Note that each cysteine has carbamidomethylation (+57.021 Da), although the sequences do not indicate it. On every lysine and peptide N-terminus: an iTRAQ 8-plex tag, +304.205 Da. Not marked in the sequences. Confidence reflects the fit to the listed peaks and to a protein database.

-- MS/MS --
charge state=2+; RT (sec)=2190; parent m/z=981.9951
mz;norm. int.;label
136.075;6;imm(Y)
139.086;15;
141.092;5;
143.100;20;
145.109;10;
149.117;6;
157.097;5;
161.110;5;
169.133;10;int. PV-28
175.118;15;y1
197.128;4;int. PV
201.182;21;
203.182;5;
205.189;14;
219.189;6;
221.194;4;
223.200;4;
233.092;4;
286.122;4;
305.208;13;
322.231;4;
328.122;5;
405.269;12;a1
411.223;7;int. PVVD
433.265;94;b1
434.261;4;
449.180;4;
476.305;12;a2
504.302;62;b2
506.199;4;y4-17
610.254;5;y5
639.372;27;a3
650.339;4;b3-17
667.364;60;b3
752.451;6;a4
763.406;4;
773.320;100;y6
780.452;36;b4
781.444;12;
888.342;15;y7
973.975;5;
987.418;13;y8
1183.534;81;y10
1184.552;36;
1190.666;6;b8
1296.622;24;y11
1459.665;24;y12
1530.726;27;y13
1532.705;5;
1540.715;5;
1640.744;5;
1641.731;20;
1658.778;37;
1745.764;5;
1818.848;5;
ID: QAYLPVVDYSTCSR
Estimated probability: 0.99
Calculated mass: 1961.9824 Da
Explained intensity: 69%
Backbone bonds with an ion: 9 of 13
Precursor neutral mass: 1961.976 Da
Order not shown by the fragments: P5-V6, S10-S13

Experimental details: Digestion was done with trypsin. Instrument used: Q Exactive.